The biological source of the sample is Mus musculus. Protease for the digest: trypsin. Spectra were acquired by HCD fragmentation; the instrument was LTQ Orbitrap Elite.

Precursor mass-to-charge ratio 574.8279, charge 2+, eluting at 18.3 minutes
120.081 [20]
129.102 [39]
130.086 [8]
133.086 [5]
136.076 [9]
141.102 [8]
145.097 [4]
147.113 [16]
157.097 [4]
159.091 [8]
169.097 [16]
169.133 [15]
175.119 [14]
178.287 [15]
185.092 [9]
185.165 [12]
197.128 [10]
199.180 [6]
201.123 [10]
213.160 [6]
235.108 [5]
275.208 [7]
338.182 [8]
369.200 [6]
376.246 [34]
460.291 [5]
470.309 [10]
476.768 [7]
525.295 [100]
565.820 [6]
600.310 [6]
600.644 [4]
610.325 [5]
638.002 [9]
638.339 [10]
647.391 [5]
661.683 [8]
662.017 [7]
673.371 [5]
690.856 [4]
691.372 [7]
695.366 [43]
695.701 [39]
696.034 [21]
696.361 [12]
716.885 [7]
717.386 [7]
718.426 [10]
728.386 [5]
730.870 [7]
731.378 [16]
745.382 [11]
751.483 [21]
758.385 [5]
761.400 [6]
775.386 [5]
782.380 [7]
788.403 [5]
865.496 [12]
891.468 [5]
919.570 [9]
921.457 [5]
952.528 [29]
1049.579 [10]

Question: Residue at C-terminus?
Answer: Lysine, K.

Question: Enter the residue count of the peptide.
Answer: 10 residues.

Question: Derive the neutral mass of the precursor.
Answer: A neutral mass of 1147.641 Da follows from (m/z − 1.00728) × 2.

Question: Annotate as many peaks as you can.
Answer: 147.113 y1 +K, 275.208 y2 +K, 647.391 y5 +QML, 718.426 y6 +A, 865.496 y7 +F, 952.528 y8 +S, 476.768 y8²⁺, 1049.579 y9 +P, 525.295 y9²⁺, 197.128 b2 +VP, 129.102 y1-H2O, 130.086 y1-NH3, 169.133 a2, 565.820 prec-H2O²⁺, 120.081 immonium F

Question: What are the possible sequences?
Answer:
- VPSFAQMLKK (very high)

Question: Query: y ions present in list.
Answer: y1, y2, y5, y6, y7, y8 and y9.

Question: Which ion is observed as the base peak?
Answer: The signal at m/z 525.295 is annotated y9²⁺: the last 9 residues (PSFAQMLKK), charge 2+.

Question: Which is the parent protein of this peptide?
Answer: Adenosine deaminase domain-containing protein 1 (Adad1, Q5SUE7), residues 55 to 64.

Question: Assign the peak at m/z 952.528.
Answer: m/z: 952.528 | Ion: y8 | Description: the last 8 residues (SFAQMLKK), charge 1+